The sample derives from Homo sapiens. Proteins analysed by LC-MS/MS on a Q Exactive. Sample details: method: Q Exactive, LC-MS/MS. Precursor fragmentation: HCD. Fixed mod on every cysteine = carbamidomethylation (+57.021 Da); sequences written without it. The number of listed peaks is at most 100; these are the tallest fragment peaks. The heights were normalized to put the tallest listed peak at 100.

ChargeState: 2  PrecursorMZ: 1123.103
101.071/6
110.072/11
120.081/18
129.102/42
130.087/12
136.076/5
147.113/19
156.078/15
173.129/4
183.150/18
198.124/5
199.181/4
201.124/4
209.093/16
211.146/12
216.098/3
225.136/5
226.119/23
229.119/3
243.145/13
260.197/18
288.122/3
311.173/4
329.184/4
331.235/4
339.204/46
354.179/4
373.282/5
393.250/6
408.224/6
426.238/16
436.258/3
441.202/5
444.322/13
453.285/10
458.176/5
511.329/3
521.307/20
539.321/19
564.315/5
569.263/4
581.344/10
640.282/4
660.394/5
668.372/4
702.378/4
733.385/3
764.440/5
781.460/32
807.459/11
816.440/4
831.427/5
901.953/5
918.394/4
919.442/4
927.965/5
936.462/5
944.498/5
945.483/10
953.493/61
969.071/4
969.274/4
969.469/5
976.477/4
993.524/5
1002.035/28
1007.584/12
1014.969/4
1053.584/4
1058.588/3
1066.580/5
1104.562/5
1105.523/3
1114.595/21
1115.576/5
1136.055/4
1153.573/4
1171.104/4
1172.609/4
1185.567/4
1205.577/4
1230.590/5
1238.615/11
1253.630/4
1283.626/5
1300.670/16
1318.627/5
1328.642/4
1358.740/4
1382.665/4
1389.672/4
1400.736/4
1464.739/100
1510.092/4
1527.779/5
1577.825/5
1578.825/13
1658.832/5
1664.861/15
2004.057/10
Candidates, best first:
* NKPIQSLPNMDSIFSEALLK (prob. 99%)
Monoisotopic mass: 2244.1824 Da | Cleavages seen: 14 of 19 | Species: Homo sapiens | Residues the ladder does not order: N1-K2, P8-N9, M10-D11, S12-I13, S15-E16
What each peak is: 1464.739 [y13], 953.493 [y17++], 339.204 [PIQ internal], 129.102 [y1-H2O], 781.460 [b7], 1002.035 [y18++], 226.119 [b2-NH3], 1114.595 [precursor-NH3++], 147.113 [y1], 539.321 [PIQSL internal], 260.197 [y2], 183.150 [PI-CO internal], 120.081 [F immonium], 426.238 [PIQS internal], 1664.861 [y15], 243.145 [b2], 444.322 [y4], 211.146 [PI internal], 130.087 [y1-NH3], 1007.584 [y9], 807.459 [y7], 1238.615 [b11], 581.344 [b5], 453.285 [b4], 101.071 [Q immonium], 1577.825 [y14], 764.440 [b7-NH3], 927.965 [b17-H2O++], 660.394 [y6], 373.282 [y3], 993.524 [y18-NH3++], 225.136 [b2-H2O], 564.315 [b5-NH3], 944.498 [y17-H2O++], 311.173 [IQS-H2O internal], 668.372 [b6], 201.124 [SL internal], 329.184 [IQS internal], 1253.630 [y11], 173.129 [SL-CO internal], 216.098 [QS internal], 436.258 [b4-NH3], 288.122 [SEA internal]